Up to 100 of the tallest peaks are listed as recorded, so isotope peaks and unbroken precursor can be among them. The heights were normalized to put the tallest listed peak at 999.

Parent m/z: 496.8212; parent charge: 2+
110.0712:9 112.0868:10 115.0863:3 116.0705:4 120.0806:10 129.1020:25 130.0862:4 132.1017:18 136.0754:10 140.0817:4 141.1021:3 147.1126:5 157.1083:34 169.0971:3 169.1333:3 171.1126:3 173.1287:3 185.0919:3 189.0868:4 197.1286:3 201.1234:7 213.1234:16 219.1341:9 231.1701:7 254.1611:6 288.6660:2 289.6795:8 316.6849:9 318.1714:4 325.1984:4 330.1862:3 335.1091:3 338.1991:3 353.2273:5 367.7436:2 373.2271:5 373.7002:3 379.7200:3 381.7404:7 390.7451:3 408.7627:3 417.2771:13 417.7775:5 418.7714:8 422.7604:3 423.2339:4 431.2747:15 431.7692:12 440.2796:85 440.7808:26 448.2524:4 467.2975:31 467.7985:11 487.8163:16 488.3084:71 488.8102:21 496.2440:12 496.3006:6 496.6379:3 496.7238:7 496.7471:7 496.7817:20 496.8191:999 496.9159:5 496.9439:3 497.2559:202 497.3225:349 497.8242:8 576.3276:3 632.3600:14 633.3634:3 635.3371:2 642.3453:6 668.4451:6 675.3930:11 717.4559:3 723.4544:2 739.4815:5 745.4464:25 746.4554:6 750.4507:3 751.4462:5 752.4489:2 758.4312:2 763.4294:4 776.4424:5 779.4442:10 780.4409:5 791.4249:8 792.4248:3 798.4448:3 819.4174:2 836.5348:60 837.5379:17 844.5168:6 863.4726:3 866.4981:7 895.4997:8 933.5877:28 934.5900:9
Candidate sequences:
1. RPAPRALVL	0.99
Share of listed intensity explained: 54%; Bonds covered: 6 of 8; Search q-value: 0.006; From protein: Aminopeptidase RNPEPL1 (RNPEPL1, Q9HAU8)
Ion assignments:
m/z 112.0868: immonium R-NH3
m/z 132.1017: y1
m/z 231.1701: y2
m/z 254.1611: b2
m/z 289.6795: b5 2+
m/z 316.6849: b6-NH3 2+
m/z 325.1984: b3
m/z 373.2271: b7-NH3 2+
m/z 381.7404: b7 2+
m/z 418.7714: y8 2+
m/z 422.7604: b8-NH3 2+
m/z 431.2747: b8 2+
m/z 487.8163: p-H2O 2+
m/z 488.3084: p-NH3 2+
m/z 488.8102: p-NH3 2+ isotope
m/z 496.8191: p 2+
m/z 632.3600: b6-NH3
m/z 633.3634: b6-NH3 isotope
m/z 668.4451: y6
m/z 739.4815: y7
m/z 745.4464: b7-NH3
m/z 746.4554: b7-NH3 isotope
m/z 836.5348: y8
m/z 837.5379: y8 isotope
m/z 844.5168: b8-NH3
Further peaks fit a co-eluting peptide: VPRPPQTSL/2 at m/z 497.79, with b2 197.1286, y2 219.1341, b3 353.2273, y6 642.3453, b6 675.3930, b7 776.4424, y7 798.4448, b8 863.4726, y8 895.4997

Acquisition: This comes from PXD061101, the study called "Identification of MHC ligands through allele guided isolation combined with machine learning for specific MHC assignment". The sample material stems from Homo sapiens. Recorded for this sample: strain: LP-1; material: cell line MHC class I immunopeptides; extract: sequential acetonitrile elution (mix). Was there a digestion step? No, the peptides were measured without protease treatment. Mass spectrometer Q Exactive, fragmentation HCD.